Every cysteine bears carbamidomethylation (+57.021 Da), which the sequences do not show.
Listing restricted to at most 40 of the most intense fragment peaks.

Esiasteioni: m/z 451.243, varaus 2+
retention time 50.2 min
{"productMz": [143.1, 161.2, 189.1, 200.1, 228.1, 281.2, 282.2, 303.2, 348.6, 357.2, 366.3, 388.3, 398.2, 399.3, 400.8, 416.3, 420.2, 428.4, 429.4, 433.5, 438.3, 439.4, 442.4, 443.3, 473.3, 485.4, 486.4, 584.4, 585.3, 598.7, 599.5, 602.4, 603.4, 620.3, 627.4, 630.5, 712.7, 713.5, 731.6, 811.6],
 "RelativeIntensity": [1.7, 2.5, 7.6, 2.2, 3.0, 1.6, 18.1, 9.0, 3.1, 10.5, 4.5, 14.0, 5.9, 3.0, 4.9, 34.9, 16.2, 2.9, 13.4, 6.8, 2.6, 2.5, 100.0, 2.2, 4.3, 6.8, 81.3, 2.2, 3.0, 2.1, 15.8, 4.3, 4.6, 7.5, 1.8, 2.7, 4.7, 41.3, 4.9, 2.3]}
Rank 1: TSNLGFPR[Label:13C(6)15N(4)]
ID confidence: 99%
Modifications: a heavy SILAC label on R8; Calculated monoisotopic mass: 900.4693 Da; Matched intensity: 82%; Cleavages seen: 6 of 7; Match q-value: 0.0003; From protein: 5-methyltetrahydropteroyltriglutamate--homocysteine methyltransferase (metE, A6QE38); Location: 6-13; Species: Staphylococcus aureus; Order not fixed by the main ion series: P7-R8
Ion assignments: [(442.4, "parent-H2O²⁺"), (486.4, "y4"), (713.5, "y6"), (416.3, "b4"), (282.2, "y2"), (599.5, "y5"), (388.3, "a4"), (429.4, "y3"), (357.2, "y6²⁺"), (303.2, "b3"), (189.1, "b2"), (620.3, "b6"), (398.2, "b4-H2O"), (400.8, "y7²⁺"), (603.4, "b6-NH3"), (602.4, "b6-H2O"), (473.3, "b5"), (161.2, "a2")]

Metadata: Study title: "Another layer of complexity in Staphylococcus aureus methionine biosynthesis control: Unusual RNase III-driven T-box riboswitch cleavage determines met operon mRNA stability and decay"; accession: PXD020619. Biological source: Staphylococcus aureus subsp. aureus str. Newman. Enzymatic digestion was performed using trypsin. Dissociation method: CID. Fragment masses are of low resolution, good to about 0.5 m/z.